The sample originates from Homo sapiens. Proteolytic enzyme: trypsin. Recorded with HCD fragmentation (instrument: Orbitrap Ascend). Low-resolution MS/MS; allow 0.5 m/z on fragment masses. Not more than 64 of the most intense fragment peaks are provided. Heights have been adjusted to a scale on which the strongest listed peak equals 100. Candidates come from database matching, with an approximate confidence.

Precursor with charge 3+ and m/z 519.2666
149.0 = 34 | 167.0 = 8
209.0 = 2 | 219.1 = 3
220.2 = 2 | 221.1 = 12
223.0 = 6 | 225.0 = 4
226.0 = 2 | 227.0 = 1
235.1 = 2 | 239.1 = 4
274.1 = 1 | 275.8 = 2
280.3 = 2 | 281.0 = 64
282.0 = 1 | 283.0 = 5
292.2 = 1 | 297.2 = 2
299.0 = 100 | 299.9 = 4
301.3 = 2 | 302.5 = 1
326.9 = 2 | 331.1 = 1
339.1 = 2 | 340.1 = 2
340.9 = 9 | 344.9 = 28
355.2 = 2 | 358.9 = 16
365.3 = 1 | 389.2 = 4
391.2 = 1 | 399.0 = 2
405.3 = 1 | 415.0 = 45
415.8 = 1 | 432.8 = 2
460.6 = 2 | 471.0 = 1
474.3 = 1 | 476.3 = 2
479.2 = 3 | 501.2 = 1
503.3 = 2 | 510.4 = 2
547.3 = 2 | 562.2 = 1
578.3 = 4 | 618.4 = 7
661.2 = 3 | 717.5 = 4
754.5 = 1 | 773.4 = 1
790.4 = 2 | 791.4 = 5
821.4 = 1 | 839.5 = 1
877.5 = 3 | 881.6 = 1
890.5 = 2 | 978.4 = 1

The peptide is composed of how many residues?
Length: 15 residues.

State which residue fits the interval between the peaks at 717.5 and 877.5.
Between the peaks lies a gap of 160.0, matching cysteine (C) with carbamidomethylation, for which the residue mass is 160.0.

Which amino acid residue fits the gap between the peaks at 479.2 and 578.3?
The step is 99.1; valine (V) has residue mass 99.1 and matches it.

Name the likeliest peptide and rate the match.
AHAAQVTC[+57.0215]VAASPHK[+8.0142]
Certainty: 0.99

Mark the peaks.
167.0 -> b4-H2O++; 209.0 -> b2; 358.9 -> y7++; 389.2 -> y3; 476.3 -> y4; 479.2 -> b5; 578.3 -> b6; 618.4 -> y6; 717.5 -> y7; 877.5 -> y8

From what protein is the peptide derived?
Methylosome protein WDR77 (WDR77, Q9BQA1), residues 165 to 179.

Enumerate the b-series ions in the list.
b2, b5 and b6.

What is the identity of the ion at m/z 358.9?
Ion: y7++. m/z: 358.9. Corresponds to the last 7 residues (VAASPHK), charge 2+.

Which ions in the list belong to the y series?
y3, y4, y6, y7 and y8.